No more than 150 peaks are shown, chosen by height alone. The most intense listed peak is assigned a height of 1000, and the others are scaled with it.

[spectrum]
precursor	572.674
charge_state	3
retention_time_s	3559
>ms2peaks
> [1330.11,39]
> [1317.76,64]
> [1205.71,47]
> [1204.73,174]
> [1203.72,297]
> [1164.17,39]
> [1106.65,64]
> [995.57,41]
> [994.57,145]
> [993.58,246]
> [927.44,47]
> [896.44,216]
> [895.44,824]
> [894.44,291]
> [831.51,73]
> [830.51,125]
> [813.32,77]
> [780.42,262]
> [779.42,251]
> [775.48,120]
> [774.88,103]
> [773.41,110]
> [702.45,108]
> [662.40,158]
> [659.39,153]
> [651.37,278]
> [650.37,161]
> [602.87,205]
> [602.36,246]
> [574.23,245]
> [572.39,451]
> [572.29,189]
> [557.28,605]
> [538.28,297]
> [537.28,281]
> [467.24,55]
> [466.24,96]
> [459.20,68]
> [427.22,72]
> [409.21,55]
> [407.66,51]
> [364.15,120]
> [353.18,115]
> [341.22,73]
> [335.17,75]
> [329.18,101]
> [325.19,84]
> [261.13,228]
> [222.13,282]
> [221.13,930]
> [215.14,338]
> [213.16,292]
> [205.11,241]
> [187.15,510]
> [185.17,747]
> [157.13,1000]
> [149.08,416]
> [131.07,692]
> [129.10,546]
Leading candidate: AITLNPLYQNSLIKK
Estimated confidence: probable, 90%
Mods: none
Elemental formula: C79H134N20O22
Theoretical neutral mass: 1714.9982 Da
Share of listed intensity explained: 26%
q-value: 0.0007
Source protein: UVB-resistance protein UVR8 homologue (PF3D7_1137400, Q8IHZ1)
Species: Plasmodium falciparum
Residues the ladder does not order: A1-L4, N10-K15
Peak assignments: 129.10 y1-H2O; 157.13 a2; 325.19 int LNP; 329.18 int TLN; 602.36 y10++; 602.87 y10++ 13C; 650.37 y11-H2O++; 659.39 y11++; 702.45 y6; 830.51 y7; 831.51 y7 13C; 993.58 y8; 1106.65 y9; 1203.72 y10; 1204.73 y10 13C; 1317.76 y11

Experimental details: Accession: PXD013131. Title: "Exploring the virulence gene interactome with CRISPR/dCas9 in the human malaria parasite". Sample source (organism): Plasmodium falciparum 3D7. Sample conditions: strain: 3D7. Digestion enzyme: trypsin. Fragmentation by HCD; spectra measured on Q Exactive HF-X.